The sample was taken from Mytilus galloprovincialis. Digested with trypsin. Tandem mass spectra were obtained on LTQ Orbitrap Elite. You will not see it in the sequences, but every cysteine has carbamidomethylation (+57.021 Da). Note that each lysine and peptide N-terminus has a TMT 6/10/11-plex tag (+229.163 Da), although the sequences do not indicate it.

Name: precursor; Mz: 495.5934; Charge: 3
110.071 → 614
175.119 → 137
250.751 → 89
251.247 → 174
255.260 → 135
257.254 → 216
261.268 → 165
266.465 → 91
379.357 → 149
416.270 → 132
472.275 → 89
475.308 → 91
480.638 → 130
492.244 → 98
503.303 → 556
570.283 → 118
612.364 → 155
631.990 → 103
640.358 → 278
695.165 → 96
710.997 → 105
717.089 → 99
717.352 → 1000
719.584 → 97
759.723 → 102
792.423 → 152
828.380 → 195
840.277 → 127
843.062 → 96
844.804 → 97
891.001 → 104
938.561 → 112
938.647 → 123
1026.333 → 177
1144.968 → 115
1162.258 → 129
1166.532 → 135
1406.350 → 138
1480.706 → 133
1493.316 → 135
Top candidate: SVSHQPQTSER
Conf.: 99%
Modified residues: only the fixed ones | Mass error: +0.1 ppm | Matched intensity: 47% | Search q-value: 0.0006 | Precursor neutral mass: 1483.758 Da
Peak identities:
175.119: y1
492.244: y4
717.352: y6
416.270: b2
503.303: b3
640.358: b4
828.380: y7-NH3
475.308: a3
612.364: a4
110.071: immonium H